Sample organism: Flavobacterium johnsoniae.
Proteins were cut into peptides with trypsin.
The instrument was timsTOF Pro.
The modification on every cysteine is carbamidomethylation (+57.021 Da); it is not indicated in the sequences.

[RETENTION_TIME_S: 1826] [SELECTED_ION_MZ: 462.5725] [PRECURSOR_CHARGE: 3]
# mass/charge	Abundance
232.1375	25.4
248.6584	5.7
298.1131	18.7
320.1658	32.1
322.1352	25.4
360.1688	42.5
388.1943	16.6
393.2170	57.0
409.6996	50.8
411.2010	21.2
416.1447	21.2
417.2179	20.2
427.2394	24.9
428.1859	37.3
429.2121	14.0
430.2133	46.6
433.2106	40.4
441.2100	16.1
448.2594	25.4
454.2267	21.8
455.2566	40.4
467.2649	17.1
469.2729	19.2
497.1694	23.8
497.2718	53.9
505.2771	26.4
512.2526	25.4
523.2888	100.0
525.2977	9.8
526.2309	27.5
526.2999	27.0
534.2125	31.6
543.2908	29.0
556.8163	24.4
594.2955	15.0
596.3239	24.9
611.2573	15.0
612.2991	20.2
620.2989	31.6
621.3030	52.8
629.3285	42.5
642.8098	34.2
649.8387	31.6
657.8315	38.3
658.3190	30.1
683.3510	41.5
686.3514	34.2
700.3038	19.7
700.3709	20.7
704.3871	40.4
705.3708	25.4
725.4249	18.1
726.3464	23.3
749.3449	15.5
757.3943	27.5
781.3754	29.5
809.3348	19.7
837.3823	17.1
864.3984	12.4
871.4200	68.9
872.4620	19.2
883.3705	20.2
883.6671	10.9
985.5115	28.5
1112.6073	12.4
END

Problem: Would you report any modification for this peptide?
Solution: No.

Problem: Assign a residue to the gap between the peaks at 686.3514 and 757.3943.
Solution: The observed gap, 71.0429, agrees with the residue mass of alanine (A), 71.0371.

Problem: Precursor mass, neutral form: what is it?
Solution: M = (m/z − 1.00728) × 3 = 1384.696 Da.

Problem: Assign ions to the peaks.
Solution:
ion	m/z
y5	523.2888
y6 +Y	686.3514
y7 +A	757.3943
y8 +N	871.4200
y10 +KI	1112.6073
y10^2	556.8163
y12^2 +SD	657.8315
b6	629.3285
b7 +A	700.3709
b12^2	620.2989
y4-18	448.2594
y5-18	505.2771
b5-18	497.2718
b6-17	612.2991

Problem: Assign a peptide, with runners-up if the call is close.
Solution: ASDKINAYGTFAK
Certainty: 0.99